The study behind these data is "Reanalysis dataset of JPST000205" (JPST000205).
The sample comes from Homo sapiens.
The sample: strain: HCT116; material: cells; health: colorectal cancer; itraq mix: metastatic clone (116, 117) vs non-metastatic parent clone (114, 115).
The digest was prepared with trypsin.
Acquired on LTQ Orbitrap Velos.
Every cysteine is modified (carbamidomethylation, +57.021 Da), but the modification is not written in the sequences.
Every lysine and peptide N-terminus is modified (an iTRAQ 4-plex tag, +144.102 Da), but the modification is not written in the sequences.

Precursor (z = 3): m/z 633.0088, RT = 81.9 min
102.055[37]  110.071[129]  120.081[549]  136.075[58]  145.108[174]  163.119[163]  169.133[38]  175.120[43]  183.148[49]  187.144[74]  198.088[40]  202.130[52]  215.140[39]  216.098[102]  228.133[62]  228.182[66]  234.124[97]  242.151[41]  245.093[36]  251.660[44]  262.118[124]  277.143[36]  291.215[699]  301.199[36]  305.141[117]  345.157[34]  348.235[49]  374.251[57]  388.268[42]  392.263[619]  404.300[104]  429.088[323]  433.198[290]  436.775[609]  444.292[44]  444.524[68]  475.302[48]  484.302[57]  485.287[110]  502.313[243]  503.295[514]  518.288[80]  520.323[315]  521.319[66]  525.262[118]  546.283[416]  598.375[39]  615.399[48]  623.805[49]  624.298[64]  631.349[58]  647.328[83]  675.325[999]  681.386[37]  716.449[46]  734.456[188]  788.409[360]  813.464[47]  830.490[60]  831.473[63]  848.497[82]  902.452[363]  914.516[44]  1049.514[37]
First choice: CQLEINFNTLQTK - very strong, 99%
Molecular formula: C77[13C]6H137N21[15N]2O25S
Precursor mass error: +1.4 ppm
Explained intensity: 73%
Marked peaks: 291.215 y1, 392.263 y2, 520.323 y3, 734.456 y5, 848.497 y6, 305.141 b1, 433.198 b2, 546.283 b3, 675.325 b4, 788.409 b5, 902.452 b6, 1049.514 b7, 374.251 y2-H2O, 502.313 y3-H2O, 503.295 y3-NH3, 251.660 y3-H2O++, 615.399 y4-H2O, 716.449 y5-H2O, 830.490 y6-H2O, 831.473 y6-NH3, 277.143 a1, 518.288 a3, 647.328 a4, 187.144 internal-TL-CO, 198.088 internal-NT-H2O, 215.140 internal-TL, 216.098 internal-NT, 228.133 internal-IN, 234.124 internal-NF-CO, 242.151 internal-QL, 262.118 internal-NF, 102.055 immonium E, 120.081 immonium F, 145.108 whole tag